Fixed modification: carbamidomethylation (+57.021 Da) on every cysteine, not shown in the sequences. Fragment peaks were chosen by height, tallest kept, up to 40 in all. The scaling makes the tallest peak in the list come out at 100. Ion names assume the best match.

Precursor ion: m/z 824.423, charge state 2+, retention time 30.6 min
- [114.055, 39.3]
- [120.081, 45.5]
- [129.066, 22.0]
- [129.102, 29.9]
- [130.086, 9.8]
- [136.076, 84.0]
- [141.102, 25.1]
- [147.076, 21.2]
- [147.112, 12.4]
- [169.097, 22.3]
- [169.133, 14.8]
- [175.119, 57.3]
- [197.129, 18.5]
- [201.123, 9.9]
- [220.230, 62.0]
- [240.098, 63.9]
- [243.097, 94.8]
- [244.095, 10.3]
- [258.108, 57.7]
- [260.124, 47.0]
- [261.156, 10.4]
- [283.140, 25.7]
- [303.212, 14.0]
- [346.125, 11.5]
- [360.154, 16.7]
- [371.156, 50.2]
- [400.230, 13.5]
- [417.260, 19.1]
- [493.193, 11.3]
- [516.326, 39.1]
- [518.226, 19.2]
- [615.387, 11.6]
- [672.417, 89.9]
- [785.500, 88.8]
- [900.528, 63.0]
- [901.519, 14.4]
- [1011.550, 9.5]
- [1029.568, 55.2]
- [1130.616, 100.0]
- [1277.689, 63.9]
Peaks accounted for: 175.119 is y1 +R, 303.212 is y2 +K, 417.260 is y3 +N, 516.326 is y4 +V, 615.387 is y5 +V, 672.417 is y6 +G, 785.500 is y7 +I, 900.528 is y8 +D, 1029.568 is y9 +E, 1130.616 is y10 +T, 1277.689 is y11 +F, 114.055 is b1 +[Acetyl]-A, 243.097 is b2 +E, 371.156 is b3 +Q, 518.226 is b4 +F, 400.230 is y3-NH3, 1011.550 is y9-H2O, 240.098 is internal EQ-H2O, 258.108 is internal EQ, 346.125 is internal TED, 493.193 is internal FTED, 120.081 is F immonium
Best hit: [Acetyl]-AEQFTEDIGVVNKR (confidence 0.99)
PTMs: acetylation on the N-terminus
Chemical formula: C71H114N20O25
Calculated mass: 1646.8264 Da
Explained intensity: 69%
From protein: 40S ribosomal protein S19 (PF3D7_0422400, Q8IFP2)
Location: 2-15
Organism: Plasmodium falciparum
Observed mass: 1646.831 Da

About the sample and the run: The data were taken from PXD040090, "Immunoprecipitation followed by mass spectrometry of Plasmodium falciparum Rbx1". The sample was sourced from Plasmodium falciparum 3D7. The enzyme used for digestion was trypsin. Peptides were fragmented with HCD and the spectra were recorded on Q Exactive HF.